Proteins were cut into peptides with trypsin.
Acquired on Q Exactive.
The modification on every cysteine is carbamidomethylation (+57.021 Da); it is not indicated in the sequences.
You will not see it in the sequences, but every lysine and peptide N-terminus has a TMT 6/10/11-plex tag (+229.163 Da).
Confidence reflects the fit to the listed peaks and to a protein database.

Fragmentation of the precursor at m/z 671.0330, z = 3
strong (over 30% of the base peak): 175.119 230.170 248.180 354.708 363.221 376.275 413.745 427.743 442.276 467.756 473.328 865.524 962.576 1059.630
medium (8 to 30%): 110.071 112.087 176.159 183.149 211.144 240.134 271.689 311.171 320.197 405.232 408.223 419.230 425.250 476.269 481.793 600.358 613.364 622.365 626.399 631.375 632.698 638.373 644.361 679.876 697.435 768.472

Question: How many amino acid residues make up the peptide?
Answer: The peptide has 16 residues.

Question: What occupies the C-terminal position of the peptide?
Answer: The residue is arginine (R).

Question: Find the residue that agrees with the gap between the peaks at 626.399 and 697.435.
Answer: The gap is 71.036, which matches alanine (A), residue mass 71.037.

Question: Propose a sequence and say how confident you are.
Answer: RRNS[Phospho]EPPPAAALPLGR
Chance of being right: 0.99

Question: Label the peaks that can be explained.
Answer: tag ion at 230.170 | y9 at 865.524 | y11 at 1059.630 | b4-H3PO4++ at 363.221 | y1 at 175.119 | y10 at 962.576 | y4 at 442.276 | b5-H3PO4++ at 427.743 | y8 at 768.472 | y4-NH3 at 425.250 | y7 at 697.435 | precursor-H3PO4+++ at 638.373 | y10++ at 481.793 | b3-NH3++ at 320.197 | LP-CO internal at 183.149 | PAAA internal at 311.171 | imm R-NH3 at 112.087 | PPAAA internal at 408.223 | y6 at 626.399 | b2++ at 271.689 | b6-H3PO4++ at 476.269 | PAA internal at 240.134 | b11-H3PO4++ at 679.876 | LP internal at 211.144 | b10-H3PO4++ at 644.361

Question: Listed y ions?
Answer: y1, y4, y6, y7, y8, y9, y10 and y11.

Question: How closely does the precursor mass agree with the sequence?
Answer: The m/z calculates to 671.0315, so the error is +2.2 ppm.

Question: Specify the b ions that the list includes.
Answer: b2.

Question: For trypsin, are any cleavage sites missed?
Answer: Missed sites: 2, after R1 and R2.